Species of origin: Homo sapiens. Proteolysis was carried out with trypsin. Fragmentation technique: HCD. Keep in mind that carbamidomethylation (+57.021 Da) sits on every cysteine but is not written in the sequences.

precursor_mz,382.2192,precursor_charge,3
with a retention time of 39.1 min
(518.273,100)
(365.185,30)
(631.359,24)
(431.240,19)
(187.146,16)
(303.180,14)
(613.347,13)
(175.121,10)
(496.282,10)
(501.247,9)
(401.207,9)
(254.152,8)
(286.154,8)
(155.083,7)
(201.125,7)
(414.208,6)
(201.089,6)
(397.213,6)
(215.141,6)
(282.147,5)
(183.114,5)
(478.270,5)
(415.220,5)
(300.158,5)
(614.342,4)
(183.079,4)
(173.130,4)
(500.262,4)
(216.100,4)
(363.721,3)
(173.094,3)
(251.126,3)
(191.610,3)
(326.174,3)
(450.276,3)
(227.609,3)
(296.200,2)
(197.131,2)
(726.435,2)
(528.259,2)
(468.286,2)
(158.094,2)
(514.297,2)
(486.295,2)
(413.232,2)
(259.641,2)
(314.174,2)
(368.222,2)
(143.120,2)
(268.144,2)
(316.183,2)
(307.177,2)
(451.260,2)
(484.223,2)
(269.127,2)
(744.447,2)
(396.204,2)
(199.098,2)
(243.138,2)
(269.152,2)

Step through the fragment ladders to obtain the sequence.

The precursor is at m/z 382.2192, its charge is 3+, and its neutral mass is 1143.636 Da.

Take water plus a proton (19.018) as the start and read the y series from the C-terminus:
y1 175.121: +156.103 = R
y2 303.180: +128.059 = Q
y3 431.240: +128.060 = Q
y4 518.273: +87.033 = S
y5 631.359: +113.086 = L/I
y6 744.447: +113.088 = L/I
Interval from the last y ion to the full peptide (MH+): 400.20 = an open gap

Take a proton (1.007) as the start and read the b series from the N-terminus:
b2 201.089: +200.082 = a gap that could be A + E
b3 300.158: +99.069 = V
b4 401.207: +101.049 = T
b5 514.297: +113.090 = L/I

Result: <gap 200.082>VTLLSQQR, incomplete where a mass is shown. L is written for L/I.

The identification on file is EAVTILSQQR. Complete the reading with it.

200.082 Da is EA, whose residues add up to 200.080.
Total: 1143.625 Da calculated, 1143.636 Da from the precursor.

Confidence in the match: 99%
Peak labels: y1 (175.121) | y2 (303.180) | y3 (431.240) | y4 (518.273) | y4(2+) (259.641) | y5 (631.359) | y5(2+) (316.183) | y6 (744.447) | b2 (201.089) | b3 (300.158) | b4 (401.207) | b5 (514.297) | y1-NH3 (158.094) | y2-NH3 (286.154) | y3-H2O (413.232) | y4-H2O (500.262) | y4-NH3 (501.247) | y4-NH3(2+) (251.126) | y5-H2O (613.347) | y5-H2O(2+) (307.177) | y6-H2O (726.435) | y6-H2O(2+) (363.721) | b2-H2O (183.079) | b3-H2O (282.147) | b5-H2O (496.282) | a2 (173.094) | a5 (486.295) | internal-VT-CO (173.130) | internal-VT-H2O (183.114) | internal-TI-CO (187.146) | internal-TI-H2O (197.131) | internal-VT (201.125) | internal-TI (215.141) | internal-SQ (216.100)